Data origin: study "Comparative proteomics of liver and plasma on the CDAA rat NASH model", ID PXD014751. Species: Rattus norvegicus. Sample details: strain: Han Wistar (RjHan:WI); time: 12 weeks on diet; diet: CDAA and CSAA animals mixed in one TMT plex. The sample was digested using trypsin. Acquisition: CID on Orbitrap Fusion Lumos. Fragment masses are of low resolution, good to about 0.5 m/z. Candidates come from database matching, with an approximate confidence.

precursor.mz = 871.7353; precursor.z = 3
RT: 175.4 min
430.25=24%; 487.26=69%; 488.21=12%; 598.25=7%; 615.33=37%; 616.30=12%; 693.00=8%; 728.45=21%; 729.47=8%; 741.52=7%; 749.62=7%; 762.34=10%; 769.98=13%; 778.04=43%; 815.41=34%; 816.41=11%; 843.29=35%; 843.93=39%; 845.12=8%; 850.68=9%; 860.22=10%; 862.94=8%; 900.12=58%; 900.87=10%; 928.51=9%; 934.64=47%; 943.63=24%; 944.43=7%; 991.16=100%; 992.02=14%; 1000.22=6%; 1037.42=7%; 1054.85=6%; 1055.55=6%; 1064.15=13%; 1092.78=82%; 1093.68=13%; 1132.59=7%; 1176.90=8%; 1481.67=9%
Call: (tmt)-C(cam)QLMDC(cam)SEDLGM(ox)LSIQGPASR, probability 99%
Modifications: a TMT 6/10/11-plex tag on the N-terminus, carbamidomethylation on C1, carbamidomethylation on C6 and oxidation on M12 | Cleavages seen: 10 of 20 | Organism: Rattus norvegicus | Observed mass: 2612.184 Da
Marked peaks: 430.25 is y4, 487.26 is y5, 488.21 is y5+i, 598.25 is y6-NH3, 615.33 is y6, 616.30 is y6+i, 728.45 is y7, 729.47 is y7+i, 741.52 is b10^2, 762.34 is b4, 769.98 is b11^2, 815.41 is y8, 816.41 is y8+i, 843.29 is b12^2, 900.12 is b13^2, 928.51 is y9, 934.64 is b14-H2O^2, 943.63 is b14^2, 991.16 is b15-H2O^2, 1000.22 is b15^2, 1037.42 is b6, 1054.85 is b16-H2O^2, 1064.15 is b16^2, 1092.78 is b17^2, 1132.59 is y11, 1481.67 is b10